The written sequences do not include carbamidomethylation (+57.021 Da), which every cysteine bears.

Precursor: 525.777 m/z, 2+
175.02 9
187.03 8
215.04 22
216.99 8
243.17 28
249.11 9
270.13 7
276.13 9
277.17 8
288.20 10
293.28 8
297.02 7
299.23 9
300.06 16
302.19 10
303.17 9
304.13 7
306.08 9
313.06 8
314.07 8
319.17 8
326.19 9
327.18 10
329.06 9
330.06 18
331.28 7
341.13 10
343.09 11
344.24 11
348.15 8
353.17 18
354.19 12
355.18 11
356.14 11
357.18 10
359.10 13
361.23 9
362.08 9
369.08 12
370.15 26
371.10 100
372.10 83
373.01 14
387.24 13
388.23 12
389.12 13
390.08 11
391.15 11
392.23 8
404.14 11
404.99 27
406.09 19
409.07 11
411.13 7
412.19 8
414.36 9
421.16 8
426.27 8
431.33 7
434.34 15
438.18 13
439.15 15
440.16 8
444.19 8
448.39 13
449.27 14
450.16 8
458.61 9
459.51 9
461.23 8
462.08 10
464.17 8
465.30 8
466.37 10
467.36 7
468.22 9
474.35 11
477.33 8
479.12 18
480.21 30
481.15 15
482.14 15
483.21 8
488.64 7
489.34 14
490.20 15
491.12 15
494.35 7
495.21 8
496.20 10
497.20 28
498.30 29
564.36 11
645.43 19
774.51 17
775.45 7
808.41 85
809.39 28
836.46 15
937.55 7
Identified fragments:
| m/z | ion |
|---|---|
| 175.02 | y1 |
| 288.20 | y2 |
| 387.24 | y3 |
| 645.43 | y5 |
| 808.41 | y6 |
| 937.55 | y7 |
| 243.17 | b2 |
| 270.13 | y2-H2O |
| 215.04 | a2 |
| 809.39 | y6 iso1 |
Interpretation: LEYEEVLR
Certainty: 95%
Mods: none
Theoretical neutral mass: 1049.5393 Da
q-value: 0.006
Precursor neutral mass: 1049.539 Da
Order taken from the database: none

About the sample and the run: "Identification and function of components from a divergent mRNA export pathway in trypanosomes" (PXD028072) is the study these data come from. Source species: Trypanosoma cruzi Dm28c. Experimental condition: strain: Dm28c; treatment: pull-down bait TceIF4AIII. Cleavage enzyme: trypsin. Spectrometer: LTQ Orbitrap XL ETD. Expect fragment mass errors of up to 0.5 m/z.